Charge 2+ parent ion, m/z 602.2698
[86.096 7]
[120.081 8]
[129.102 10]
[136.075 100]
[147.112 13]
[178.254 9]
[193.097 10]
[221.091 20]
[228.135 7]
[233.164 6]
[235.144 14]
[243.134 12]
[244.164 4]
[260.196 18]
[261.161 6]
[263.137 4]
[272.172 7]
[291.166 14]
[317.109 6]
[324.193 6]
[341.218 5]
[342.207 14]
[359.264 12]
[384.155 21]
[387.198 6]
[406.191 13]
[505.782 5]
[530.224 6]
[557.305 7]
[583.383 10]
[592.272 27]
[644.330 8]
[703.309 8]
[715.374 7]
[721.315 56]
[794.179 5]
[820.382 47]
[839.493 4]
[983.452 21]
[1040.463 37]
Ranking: {"YGYVEWDGSK": "secure, 99%"}
Modifications: none
Formula: C56H74N12O18
Matched intensity: 70%
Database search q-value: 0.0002
Observed mass: 1202.525 Da
Stretches of unproven order: G8-S9
Annotated peaks:
129.10 → y1-H2O+
136.08 → imm. Y
147.11 → y1+
193.10 → a2+
221.09 → b2+
235.14 → internal YV-CO
263.14 → internal YV
291.17 → y3+
384.16 → b3+
406.19 → y4+
530.22 → internal VEWD
592.27 → y5+
703.31 → y6-H2O+
721.32 → y6+
820.38 → y7+
983.45 → y8+
1040.46 → y9+

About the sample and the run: Experimental condition: organism: Saccharomyces cerevisiae. Proteins were digested with trypsin. Fragmentation was done with HCD.